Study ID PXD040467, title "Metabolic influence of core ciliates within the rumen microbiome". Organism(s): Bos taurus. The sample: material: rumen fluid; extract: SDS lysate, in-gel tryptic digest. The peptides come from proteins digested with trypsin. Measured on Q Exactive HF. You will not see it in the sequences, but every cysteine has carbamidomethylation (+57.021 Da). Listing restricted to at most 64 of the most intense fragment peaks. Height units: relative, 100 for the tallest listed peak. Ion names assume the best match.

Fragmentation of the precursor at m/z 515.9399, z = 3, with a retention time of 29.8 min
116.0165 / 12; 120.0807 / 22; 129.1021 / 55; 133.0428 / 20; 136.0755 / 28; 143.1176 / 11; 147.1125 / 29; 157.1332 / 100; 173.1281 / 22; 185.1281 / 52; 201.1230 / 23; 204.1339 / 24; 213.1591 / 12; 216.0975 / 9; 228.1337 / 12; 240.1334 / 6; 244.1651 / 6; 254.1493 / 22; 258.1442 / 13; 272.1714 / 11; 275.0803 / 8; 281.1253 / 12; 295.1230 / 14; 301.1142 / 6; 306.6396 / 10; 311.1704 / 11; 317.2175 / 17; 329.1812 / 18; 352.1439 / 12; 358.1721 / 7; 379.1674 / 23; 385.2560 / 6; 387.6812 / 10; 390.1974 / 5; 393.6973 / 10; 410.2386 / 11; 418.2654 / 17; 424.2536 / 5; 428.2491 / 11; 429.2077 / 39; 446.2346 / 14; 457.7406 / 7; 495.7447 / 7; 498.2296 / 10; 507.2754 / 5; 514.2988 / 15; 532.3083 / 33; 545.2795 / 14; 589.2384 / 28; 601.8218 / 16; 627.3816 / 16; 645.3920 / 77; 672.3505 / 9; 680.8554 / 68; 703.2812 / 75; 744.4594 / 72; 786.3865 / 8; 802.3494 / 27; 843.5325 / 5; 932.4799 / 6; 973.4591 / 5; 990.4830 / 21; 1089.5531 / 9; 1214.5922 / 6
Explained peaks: 147.1125: y1+, 204.1339: y2+, 317.2175: y3+, 418.2654: y4+, 532.3083: y5+, 645.3920: y6+, 744.4594: y7+, 843.5325: y8+, 358.1721: b4+, 429.2077: b5+, 589.2384: b6+, 295.1230: b6++, 703.2812: b7+, 352.1439: b7++, 802.3494: b8+, 129.1021: y1-H2O+, 201.1230: y4-NH3++, 514.2988: y5-H2O+, 258.1442: y5-NH3++, 627.3816: y6-H2O+, 213.1591: VI internal, 216.0975: NT internal, 228.1337: IN internal, 275.0803: CN internal, 301.1142: N[+0.9840]GGA internal, 311.1704: INT-H2O internal, 329.1812: INT internal, 428.2491: VINT internal, 133.0428: immonium C(cam)
Call: KN[+0.9840]GGACNVVINTLGK
Estimated probability: 95%
Mods: deamidation on N2
Precursor mass error: -0.1 ppm
Bond coverage: 11 of 14
Source protein: Polymeric immunoglobulin receptor (PIGR, P81265)
Protein positions: 274-288
Precursor neutral mass: 1544.798 Da
Order not shown by the fragments: K1-G4